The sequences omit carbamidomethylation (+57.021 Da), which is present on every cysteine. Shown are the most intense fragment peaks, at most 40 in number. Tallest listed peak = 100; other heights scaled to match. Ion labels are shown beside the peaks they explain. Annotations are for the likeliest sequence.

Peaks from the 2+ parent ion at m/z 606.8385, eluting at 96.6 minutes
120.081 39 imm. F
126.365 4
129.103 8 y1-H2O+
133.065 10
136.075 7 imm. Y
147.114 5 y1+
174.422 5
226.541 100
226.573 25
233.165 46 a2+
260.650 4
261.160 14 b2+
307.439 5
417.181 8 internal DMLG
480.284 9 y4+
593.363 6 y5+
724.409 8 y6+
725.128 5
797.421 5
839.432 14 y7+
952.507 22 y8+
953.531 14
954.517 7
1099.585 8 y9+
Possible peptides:
1. IFLDMLGLYK (prob. 99%)
PTMs: none
Chemical formula: C59H93N11O14S
Calculated monoisotopic mass: 1211.6624 Da
Mass error: +0.0 ppm

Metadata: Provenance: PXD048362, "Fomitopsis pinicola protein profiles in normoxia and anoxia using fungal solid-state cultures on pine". The material is from Fomitopsis pinicola. The proteins were cleaved with trypsin. The mass spectrometer used for acquisition was Orbitrap Exploris 480.